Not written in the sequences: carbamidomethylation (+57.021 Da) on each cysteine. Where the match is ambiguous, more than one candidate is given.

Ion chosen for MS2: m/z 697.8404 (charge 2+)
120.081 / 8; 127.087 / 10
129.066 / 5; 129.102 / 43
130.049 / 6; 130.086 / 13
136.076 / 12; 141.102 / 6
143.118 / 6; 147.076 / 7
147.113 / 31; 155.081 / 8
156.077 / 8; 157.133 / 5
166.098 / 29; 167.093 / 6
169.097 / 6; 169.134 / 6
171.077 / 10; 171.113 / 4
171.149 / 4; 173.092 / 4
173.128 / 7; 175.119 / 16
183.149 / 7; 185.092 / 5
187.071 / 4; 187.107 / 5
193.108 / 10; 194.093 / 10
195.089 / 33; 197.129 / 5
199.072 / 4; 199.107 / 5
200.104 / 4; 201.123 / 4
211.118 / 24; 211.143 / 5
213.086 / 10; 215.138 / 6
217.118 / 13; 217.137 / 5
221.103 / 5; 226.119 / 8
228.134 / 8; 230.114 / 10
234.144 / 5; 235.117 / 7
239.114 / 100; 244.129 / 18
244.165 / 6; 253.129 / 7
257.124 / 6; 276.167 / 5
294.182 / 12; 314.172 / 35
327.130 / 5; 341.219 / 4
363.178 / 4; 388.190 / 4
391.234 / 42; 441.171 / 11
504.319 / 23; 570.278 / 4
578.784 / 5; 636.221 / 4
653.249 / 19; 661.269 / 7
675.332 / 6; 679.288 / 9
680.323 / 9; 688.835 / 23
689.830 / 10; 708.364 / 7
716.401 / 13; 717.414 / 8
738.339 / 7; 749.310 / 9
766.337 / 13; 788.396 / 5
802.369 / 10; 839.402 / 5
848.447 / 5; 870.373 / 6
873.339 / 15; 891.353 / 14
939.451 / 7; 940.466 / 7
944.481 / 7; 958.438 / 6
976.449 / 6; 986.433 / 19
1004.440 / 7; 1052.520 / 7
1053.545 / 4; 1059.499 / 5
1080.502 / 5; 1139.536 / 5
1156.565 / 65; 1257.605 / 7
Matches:
* HTPDNNPDIPFK 0.99
Modifications: none | Molecular formula: C62H91N17O20 | Calculated monoisotopic mass: 1393.6626 Da | Precursor mass error: +2.6 ppm | Share of listed intensity explained: 52% | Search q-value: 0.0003
Marked peaks: 120.081 Imm-F, 129.102 y1-18, 130.086 y1-17, 147.113 y1, 171.113 int TP-28, 183.149 int IP-28, 185.092 int PD-28, 199.107 int TP, 211.118 a2, 211.143 int IP, 213.086 int PD, 221.103 b2-18, 239.114 b2, 294.182 y2, 327.130 int PDN, 391.234 y3, 441.171 int PDNN, 504.319 y4, 570.278 y10-17^2, 578.784 y10^2, 653.249 int PDNNPD, 661.269 b6-18, 679.288 b6, 688.835 precursor-18^2, 716.401 y6, 873.339 b8-18, 891.353 b8, 944.481 y8, 976.449 a9, 986.433 b9-18, 1004.440 b9, 1059.499 y9, 1139.536 y10-17, 1156.565 y10, 1257.605 y11

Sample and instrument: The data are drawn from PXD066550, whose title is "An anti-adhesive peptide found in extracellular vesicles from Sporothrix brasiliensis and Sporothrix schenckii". The sample analysed here came from Sporothrix sp. Digestion enzyme: trypsin. Tandem mass spectra were obtained on Orbitrap Exploris 480 by means of HCD fragmentation.